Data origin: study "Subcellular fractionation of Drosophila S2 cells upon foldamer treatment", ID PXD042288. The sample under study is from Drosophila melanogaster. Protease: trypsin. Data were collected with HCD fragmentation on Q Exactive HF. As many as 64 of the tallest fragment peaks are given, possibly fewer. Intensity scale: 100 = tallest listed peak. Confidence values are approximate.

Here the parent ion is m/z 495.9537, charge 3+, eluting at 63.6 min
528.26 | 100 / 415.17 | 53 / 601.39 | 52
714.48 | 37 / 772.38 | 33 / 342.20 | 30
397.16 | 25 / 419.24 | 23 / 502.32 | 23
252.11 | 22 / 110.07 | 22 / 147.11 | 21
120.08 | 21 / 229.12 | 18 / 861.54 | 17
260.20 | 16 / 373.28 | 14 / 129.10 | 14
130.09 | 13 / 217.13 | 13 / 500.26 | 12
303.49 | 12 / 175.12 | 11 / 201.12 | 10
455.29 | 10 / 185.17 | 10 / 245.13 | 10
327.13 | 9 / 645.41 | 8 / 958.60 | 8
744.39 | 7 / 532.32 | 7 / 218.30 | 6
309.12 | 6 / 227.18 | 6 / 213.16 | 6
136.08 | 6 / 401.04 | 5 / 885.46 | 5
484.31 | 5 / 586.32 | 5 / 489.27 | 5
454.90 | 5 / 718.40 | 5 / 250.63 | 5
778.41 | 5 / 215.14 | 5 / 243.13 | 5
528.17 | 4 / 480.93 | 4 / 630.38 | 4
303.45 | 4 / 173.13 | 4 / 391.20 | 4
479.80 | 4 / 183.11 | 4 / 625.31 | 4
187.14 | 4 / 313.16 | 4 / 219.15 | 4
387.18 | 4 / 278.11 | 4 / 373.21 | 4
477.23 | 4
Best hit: HNYLPFIVELLK, probability 0.99
Elemental formula: C73H112N16O17; Share of listed intensity explained: 82%; Backbone bonds with an ion: 10 of 11; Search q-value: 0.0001; Precursor neutral mass: 1484.839 Da; Order taken from the database: H1-N2
Interpreted peaks: imm(H) 110.07 | imm(F) 120.08 | y1-H2O 129.10 | y1-NH3 130.09 | imm(Y) 136.08 | y1 147.11 | internal IV-CO 185.17 | y3++ 187.14 | internal VE-CO 201.12 | internal IV 213.16 | internal EL-CO 215.14 | internal PF-CO 217.13 | internal LL 227.18 | internal VE 229.12 | internal EL 243.13 | internal PF 245.13 | b2 252.11 | y2 260.20 | internal NY 278.11 | b5++ 313.16 | internal IVE 342.20 | y3 373.28 | a3 387.18 | internal NYL 391.20 | b3-H2O 397.16 | b3 415.17 | internal IVEL 455.29 | y8++ 479.80 | y4-H2O 484.31 | internal FIVE 489.27 | a4 500.26 | y4 502.32 | b4 528.26 | internal PFIVE 586.32 | y5 601.39 | b5 625.31 | y6 714.48 | b6 772.38 | y7 861.54 | b7 885.46 | y8 958.60